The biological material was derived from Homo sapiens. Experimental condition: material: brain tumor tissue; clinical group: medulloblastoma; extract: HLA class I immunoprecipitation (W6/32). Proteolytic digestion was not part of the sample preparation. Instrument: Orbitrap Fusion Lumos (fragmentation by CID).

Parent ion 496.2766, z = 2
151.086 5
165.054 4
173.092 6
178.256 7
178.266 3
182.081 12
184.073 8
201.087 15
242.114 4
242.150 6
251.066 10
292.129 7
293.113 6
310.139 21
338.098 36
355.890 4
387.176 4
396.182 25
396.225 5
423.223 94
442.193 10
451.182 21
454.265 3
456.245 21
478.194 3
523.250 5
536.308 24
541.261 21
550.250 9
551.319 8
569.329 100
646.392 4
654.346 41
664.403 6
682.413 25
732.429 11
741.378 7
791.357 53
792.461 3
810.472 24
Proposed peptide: STAPVLLQY
Est. probability: 99%
Alternative assignments: none found
Calculated monoisotopic mass: 990.5386 Da
Bonds covered: 5 of 8
Organism: Homo sapiens
Neutral mass: 990.539 Da
Order not fixed by the main ion series: S1-A3, P4-V5
Marked peaks: 182.08 (y1); 310.14 (y2); 423.22 (y3); 536.31 (y4); 732.43 (y6); 456.25 (b5); 569.33 (b6); 682.41 (b7); 810.47 (b8); 292.13 (y2-H2O); 293.11 (y2-NH3); 242.11 (b3-H2O); 551.32 (b6-H2O); 664.40 (b7-H2O); 792.46 (b8-H2O); 173.09 (internal TA); 242.15 (internal LQ)